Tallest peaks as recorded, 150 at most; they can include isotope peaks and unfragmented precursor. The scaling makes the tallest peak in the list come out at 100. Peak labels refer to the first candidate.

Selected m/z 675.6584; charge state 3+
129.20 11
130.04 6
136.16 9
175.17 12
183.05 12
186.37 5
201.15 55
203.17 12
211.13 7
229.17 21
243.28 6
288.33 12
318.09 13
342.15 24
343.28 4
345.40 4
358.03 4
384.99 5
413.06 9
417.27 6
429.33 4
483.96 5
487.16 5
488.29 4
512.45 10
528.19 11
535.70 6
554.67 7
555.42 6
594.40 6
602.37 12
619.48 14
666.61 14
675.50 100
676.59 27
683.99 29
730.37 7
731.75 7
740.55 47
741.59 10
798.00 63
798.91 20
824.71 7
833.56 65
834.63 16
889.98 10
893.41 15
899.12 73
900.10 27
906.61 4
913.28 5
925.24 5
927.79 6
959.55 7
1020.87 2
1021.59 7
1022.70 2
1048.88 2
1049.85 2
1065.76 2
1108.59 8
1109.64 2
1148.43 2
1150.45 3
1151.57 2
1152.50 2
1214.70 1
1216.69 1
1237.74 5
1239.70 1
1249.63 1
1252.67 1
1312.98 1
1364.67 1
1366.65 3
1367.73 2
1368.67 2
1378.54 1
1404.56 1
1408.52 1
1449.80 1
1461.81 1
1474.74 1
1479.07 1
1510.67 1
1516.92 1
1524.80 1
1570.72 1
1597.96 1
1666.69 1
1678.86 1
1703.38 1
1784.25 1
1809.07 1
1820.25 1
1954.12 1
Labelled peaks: 175.17 -> y(1) +R, 288.33 -> y(2) +L, 417.27 -> y(3) +E, 602.37 -> y(5) +NA, 730.37 -> y(6) +Q, 893.41 -> y(7) +Y, 1021.59 -> y(8) +K, 1108.59 -> y(9) +S, 554.67 -> y(9)^2, 1237.74 -> y(10) +E, 619.48 -> y(10)^2, 1366.65 -> y(11) +E, 683.99 -> y(11)^2, 740.55 -> y(12)^2 +L, 798.00 -> y(13)^2 +D, 833.56 -> y(14)^2 +A, 899.12 -> y(15)^2 +M, 229.17 -> b(2) +EV, 889.98 -> y(15)-18^2, 211.13 -> b(2)-18, 342.15 -> b(3)-18, 528.19 -> b(5)-18, 201.15 -> a(2), 136.16 -> imm. Y, 1022.70 -> y(8) iso1, 1109.64 -> y(9) iso1, 1367.73 -> y(11) iso1
Sequences that fit:
  EVMADLEESKYQNAELR | very high
PTMs: none
Formula: C85H137N23O32S
Calculated monoisotopic mass: 2023.9521 Da
Mass error: +0.6 ppm
Intensity explained: 55%
Cleavages seen: 14 of 16
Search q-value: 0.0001
Source protein: AMP deaminase 2 (Ampd2, Q9DBT5)
Position in protein: 470-486
Organism: Mus musculus

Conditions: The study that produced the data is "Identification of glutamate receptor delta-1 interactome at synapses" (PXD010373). Sample organism: Mus musculus. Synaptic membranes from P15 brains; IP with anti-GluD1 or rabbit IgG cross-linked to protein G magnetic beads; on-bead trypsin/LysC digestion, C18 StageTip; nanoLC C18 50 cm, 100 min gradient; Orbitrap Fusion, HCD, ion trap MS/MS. Experimental condition: strain: Swiss; material: brain synaptic membrane fraction; time: postnatal day 15; extract: immunoprecipitation, on-bead tryptic digest. Digestion enzyme: trypsin. Acquisition details: instrument Orbitrap Fusion Lumos, fragmentation HCD. Expect fragment mass errors of up to 0.5 m/z.